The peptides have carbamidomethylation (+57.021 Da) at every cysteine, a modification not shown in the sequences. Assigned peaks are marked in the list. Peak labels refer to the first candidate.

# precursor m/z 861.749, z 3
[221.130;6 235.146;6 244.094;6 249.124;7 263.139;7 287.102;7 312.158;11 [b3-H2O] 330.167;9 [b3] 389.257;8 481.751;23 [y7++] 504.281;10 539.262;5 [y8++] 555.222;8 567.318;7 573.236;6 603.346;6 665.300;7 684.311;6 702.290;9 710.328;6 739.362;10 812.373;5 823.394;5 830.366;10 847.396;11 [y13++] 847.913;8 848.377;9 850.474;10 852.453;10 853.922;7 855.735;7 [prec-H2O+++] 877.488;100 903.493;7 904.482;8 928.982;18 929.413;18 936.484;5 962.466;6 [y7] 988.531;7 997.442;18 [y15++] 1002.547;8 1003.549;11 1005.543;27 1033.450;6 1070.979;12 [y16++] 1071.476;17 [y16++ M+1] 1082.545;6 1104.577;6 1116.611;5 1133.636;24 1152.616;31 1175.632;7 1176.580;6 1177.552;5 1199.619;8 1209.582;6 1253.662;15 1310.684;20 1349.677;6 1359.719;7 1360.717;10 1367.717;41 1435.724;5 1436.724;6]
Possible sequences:
* ESILFHYTDWVDDQRPENYR: good, 90%
Monoisotopic mass: 2582.1826 Da
Bonds covered: 6 of 19
Taxon: Homo sapiens
Observed mass: 2582.225 Da
Residues the ladder does not order: E1-I3, H6-Y7, T8-D12, Q14-R20

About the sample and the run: Organism of origin: Homo sapiens. Sample conditions: strain: HK-2; material: cells. For digestion, trypsin was used. The instrument was Q Exactive, and the fragmentation method was HCD.